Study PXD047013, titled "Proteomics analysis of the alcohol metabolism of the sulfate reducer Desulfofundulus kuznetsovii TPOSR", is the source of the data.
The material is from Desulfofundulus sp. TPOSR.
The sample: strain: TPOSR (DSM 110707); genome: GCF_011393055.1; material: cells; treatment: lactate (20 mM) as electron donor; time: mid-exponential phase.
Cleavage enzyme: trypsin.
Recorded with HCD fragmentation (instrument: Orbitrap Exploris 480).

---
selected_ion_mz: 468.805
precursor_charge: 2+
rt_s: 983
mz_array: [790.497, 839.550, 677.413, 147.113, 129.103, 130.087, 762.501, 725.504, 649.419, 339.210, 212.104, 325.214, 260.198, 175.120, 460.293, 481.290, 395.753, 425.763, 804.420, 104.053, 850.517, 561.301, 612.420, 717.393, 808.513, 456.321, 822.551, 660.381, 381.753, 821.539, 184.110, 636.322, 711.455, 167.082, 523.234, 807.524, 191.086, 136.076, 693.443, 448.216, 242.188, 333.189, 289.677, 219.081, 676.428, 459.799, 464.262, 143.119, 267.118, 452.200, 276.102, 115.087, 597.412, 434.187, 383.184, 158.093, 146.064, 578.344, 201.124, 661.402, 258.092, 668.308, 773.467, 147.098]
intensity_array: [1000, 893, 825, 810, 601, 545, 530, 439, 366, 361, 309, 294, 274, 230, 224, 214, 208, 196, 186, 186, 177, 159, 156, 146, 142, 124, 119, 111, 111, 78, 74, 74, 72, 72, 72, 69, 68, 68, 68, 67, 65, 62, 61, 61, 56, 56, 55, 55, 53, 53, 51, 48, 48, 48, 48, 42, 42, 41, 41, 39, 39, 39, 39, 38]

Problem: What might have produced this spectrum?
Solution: PNLRPVLK - very high

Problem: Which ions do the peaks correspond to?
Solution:
mz,ion
129.103,y1-H2O
130.087,y1-NH3
147.113,y1
184.110,a2
212.104,b2
242.188,y2-H2O
260.198,y2
289.677,b5^2+
339.210,b6^2+
395.753,b7^2+
456.321,y4
459.799,p-H2O^2+
460.293,p-NH3^2+
464.262,b4-NH3
481.290,b4
578.344,b5
612.420,y5
649.419,a6
660.381,b6-NH3
677.413,b6
725.504,y6
762.501,a7
773.467,b7-NH3
790.497,b7
839.550,y7

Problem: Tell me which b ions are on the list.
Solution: b2, b4, b5, b6 and b7.

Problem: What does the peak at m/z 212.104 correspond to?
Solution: m/z 212.104 is assigned as b2, that is, the first 2 residues (PN), charge 1+.

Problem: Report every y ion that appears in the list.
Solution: y1, y2, y4, y5, y6 and y7.